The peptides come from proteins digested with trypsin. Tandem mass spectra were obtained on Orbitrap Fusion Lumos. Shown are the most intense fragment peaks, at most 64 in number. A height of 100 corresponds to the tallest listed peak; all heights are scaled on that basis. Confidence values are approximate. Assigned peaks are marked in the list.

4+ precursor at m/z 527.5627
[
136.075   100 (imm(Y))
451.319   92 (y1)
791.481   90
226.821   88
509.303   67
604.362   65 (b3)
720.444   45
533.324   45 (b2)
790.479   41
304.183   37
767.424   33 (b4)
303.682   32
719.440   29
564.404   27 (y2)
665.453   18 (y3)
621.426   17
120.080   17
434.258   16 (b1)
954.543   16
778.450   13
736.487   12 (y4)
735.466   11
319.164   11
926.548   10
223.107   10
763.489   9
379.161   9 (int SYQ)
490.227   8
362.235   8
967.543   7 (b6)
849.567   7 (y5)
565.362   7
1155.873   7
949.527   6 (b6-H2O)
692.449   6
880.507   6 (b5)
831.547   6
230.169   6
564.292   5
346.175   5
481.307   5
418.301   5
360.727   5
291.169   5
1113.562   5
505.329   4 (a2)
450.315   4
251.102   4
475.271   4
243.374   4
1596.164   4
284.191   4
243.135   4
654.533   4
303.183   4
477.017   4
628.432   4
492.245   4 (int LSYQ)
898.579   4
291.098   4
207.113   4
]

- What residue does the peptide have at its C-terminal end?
  Residue: lysine (K).

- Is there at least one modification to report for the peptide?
  Reportable modification: yes; a TMTpro tag on the N-terminus and a TMTpro tag on K13.

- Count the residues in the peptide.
  13 amino acid residues.

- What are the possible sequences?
  (+304.21)-EVAYLSYQLATIK(+304.21), secure, 99%

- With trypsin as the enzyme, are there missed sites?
  None present.